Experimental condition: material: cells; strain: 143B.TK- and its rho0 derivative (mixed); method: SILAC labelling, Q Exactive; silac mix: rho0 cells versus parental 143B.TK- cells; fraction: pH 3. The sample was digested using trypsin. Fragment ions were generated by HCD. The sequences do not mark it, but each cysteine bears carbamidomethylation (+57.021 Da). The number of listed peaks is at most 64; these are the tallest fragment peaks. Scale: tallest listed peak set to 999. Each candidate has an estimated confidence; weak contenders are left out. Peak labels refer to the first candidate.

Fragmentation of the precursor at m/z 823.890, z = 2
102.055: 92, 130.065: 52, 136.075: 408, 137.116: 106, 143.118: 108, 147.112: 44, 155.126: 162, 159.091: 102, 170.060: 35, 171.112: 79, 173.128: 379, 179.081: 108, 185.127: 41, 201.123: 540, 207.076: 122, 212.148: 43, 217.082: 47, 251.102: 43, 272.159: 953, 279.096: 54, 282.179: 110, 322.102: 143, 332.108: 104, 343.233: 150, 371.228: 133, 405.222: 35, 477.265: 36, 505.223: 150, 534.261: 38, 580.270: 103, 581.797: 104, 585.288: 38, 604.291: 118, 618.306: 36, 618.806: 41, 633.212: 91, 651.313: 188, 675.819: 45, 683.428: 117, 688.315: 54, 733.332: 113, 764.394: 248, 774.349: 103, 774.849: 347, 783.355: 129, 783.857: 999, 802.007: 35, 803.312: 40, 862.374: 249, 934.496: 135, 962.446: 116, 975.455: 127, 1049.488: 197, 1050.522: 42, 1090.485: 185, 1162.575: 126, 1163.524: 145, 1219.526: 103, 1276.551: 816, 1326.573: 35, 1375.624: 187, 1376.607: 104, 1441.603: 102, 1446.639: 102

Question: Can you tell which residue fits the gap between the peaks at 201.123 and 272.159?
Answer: A difference of 71.036 is observed; it matches alanine (A), residue mass 71.037.

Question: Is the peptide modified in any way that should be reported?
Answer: The answer is no.

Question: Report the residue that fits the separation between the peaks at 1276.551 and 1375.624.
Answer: A residue mass of 99.068, that of valine (V), matches the observed gap of 99.073.

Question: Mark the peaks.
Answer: y1 +K = 147.112; y4 +NDE = 505.223; y5 +V = 604.291; y6 +E = 733.332; y7 +E = 862.374; y8 +I = 975.455; y9 +D = 1090.485; y10 +E = 1219.526; y11 +G = 1276.551; y12 +V = 1375.624; y12^2+ = 688.315; b2 +SL = 201.123; b3 +A = 272.159; b4 +V = 371.228; a2 = 173.128; a4 = 343.233; internal AV-CO = 143.118; internal AV = 171.112; internal LA = 185.127; imm E = 102.055

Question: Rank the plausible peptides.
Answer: {"SLAVGEDIEEVNDEK": "99%"}

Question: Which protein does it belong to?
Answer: Homeobox protein ESX1 (ESX1, Q8N693), residues 16 to 30.